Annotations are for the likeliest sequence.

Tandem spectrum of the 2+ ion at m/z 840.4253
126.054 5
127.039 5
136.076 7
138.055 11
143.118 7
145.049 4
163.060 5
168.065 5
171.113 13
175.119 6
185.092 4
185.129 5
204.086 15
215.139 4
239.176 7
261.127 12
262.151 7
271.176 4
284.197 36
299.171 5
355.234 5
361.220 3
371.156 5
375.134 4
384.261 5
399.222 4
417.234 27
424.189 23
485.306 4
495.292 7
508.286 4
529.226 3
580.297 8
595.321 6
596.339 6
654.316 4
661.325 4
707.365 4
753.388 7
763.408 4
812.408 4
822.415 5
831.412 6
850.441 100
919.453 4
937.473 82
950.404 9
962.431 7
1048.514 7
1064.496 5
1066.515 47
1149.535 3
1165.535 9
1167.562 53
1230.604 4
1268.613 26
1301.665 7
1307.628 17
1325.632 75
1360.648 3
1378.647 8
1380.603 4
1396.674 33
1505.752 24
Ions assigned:
y1 175.119
y2 262.151
y3 361.220
y4 508.286
y5 595.321
y7 753.388
y8 850.441
y9 937.473
y10 1066.515
y11 1167.562
y12 1268.613
y13 1325.632
y14 1396.674
b2 171.113
b3 284.197
b4 355.234
b16 1505.752
y10-18 1048.514
y13-18 1307.628
y13-18^2+ 654.316
y14-18 1378.647
b6-18 495.292
b7-18 596.339
b9-18 812.408
a2 143.118
internal SP 185.092
internal LA 185.129
internal ESPG 371.156
Rank 1: GLLAGTTESPGTSFVSR
Posterior probability: 0.90
Calculated monoisotopic mass: 1678.8526 Da | Cleavages seen: 14 of 16 | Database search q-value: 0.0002 | Observed mass: 1678.836 Da | Specificity: one end was not made by the enzyme

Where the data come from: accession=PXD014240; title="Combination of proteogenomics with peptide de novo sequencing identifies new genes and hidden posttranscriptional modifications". Sample source (organism): Sordaria macrospora. Experimental condition: strain: R19027 (wild type); genotype: wild type; genome: PRJNA391581; material: mycelium; time: 7 days; medium: BMM liquid medium; method: trypsin digestion, pH 8. enzyme=trypsin.